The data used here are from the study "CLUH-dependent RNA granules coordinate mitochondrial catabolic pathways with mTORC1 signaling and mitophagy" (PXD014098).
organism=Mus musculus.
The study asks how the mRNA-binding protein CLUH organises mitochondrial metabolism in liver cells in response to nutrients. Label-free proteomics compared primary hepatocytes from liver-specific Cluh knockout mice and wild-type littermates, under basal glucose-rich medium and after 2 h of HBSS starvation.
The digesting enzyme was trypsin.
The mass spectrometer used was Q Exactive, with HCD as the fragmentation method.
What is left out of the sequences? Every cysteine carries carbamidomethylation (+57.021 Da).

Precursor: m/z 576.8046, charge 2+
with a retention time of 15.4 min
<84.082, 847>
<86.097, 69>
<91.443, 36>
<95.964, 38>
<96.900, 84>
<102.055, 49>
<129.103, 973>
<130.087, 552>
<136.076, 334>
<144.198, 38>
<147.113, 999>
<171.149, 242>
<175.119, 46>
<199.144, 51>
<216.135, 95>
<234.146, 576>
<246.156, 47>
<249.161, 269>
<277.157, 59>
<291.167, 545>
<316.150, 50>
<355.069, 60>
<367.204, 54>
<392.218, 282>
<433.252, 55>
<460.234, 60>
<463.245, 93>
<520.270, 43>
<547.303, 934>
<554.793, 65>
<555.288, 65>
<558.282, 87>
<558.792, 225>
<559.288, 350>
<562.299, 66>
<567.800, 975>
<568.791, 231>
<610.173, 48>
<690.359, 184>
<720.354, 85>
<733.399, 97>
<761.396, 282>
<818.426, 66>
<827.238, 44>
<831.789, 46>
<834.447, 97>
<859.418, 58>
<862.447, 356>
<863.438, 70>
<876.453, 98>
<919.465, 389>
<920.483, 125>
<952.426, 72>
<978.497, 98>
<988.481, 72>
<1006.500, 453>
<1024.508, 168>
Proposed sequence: YLREQATGSK (confident)
Mods: none | Precursor error: +1.0 ppm | Matched intensity: 72% | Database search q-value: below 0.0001 | From protein: Induced myeloid leukemia cell differentiation protein Mcl-1 homolog (Mcl1, P97287) | Location: 166-175 | Species: Mus musculus | Residues whose order the peaks leave open: Y1-L2
Peak annotations:
- 84.08: immonium K-NH3
- 86.10: immonium L/I
- 102.06: immonium E
- 129.10: y1-H2O
- 130.09: y1-NH3
- 136.08: immonium Y
- 147.11: y1
- 216.14: y2-H2O
- 234.15: y2
- 249.16: a2
- 277.16: b2
- 291.17: y3
- 392.22: y4
- 433.25: b3
- 460.23: b8^2+
- 562.30: b4
- 567.80: precursor-H2O^2+
- 690.36: b5
- 720.35: y7
- 733.40: a6
- 761.40: b6
- 834.45: a7
- 862.45: b7
- 876.45: y8
- 919.47: b8
- 978.50: a9
- 988.48: b9-H2O
- 1006.50: b9